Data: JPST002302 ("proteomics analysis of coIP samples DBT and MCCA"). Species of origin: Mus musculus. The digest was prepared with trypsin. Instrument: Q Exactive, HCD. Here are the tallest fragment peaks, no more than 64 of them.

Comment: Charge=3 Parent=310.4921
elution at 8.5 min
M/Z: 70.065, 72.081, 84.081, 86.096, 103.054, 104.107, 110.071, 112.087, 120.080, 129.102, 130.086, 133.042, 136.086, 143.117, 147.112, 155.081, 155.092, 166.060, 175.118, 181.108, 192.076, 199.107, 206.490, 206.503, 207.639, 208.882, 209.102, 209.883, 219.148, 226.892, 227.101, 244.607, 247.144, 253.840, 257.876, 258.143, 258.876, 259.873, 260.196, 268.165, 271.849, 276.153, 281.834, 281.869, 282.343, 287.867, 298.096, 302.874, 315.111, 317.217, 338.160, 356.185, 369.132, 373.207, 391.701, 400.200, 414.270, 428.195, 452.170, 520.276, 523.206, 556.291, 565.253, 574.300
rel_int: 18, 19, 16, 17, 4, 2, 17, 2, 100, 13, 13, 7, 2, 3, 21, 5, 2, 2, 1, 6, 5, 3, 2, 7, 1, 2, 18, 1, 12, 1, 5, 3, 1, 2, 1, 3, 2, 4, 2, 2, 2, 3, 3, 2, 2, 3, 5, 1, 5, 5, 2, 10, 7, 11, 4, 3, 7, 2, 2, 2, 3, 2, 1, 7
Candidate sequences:
#1 FAHC(cam)PGIK, very high, 99%
Molecular formula: C42H64N12O10S
Mass error: -4.8 ppm
Matched intensity: 71%
Backbone bonds with an ion: 7 of 7
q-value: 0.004
Order not shown by the fragments: none
Interpreted peaks: 120.080 -> imm. F, 147.112 -> y1, 209.102 -> AH internal, 70.065 -> imm. P, 86.096 -> imm. L/I, 110.071 -> imm. H, 84.081 -> imm. K-NH3, 130.086 -> y1-NH3, 129.102 -> y1-H2O, 356.185 -> y6(2+), 414.270 -> y4, 574.300 -> y5, 369.132 -> AHC(cam) internal, 133.042 -> imm. C(cam), 181.108 -> AH-CO internal, 317.217 -> y3, 155.081 -> PG internal, 298.096 -> HC(cam) internal, 315.111 -> C(cam)PG internal, 391.701 -> y7(2+), 260.196 -> y2, 338.160 -> b3-H2O, 268.165 -> PGI internal, 452.170 -> HC(cam)PG internal, 428.195 -> C(cam)PGI internal, 207.639 -> y4(2+)